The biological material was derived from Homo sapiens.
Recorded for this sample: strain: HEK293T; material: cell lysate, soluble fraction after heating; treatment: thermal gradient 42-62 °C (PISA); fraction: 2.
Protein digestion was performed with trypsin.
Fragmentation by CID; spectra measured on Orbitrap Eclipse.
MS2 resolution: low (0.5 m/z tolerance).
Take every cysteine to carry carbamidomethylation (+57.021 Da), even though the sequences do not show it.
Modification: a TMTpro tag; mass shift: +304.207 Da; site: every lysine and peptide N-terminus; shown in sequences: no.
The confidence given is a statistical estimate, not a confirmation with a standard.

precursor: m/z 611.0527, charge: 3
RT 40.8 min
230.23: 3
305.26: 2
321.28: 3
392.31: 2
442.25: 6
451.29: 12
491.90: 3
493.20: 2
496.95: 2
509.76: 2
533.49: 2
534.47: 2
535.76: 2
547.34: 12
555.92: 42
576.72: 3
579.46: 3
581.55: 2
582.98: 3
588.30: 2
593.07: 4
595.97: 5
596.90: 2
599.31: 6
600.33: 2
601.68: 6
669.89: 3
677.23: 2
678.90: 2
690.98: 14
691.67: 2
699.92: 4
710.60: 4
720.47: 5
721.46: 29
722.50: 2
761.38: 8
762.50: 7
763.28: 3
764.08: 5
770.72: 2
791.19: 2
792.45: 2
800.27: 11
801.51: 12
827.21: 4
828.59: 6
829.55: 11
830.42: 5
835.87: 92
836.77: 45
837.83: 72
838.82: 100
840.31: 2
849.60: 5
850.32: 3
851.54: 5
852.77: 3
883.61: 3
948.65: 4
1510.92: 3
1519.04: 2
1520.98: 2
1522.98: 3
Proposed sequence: STLDQVKK
How sure: confident, 99%
Also possible: n/a
Modifications: only the fixed ones
Molecular formula: C63[13C]21H146N14[15N]6O23
Monoisotopic mass: 1830.1396 Da
Intensity explained: 22%
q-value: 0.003
Source protein: Zinc finger matrin-type protein 2 (ZMAT2, Q96NC0)
Residues: 117-124
Species: Homo sapiens
Observed mass: 1830.136 Da
Peaks accounted for: 555.92 = y4++; 721.46 = b4; 690.98 = b7++; 451.29 = y1; 547.34 = y4-NH3++ or y4-H2O++; 720.47 = y7++; 849.60 = b5; 948.65 = b6; 883.61 = y2; 491.90 = y3++; 669.89 = y6++; 392.31 = b1; 722.50 = b4 13C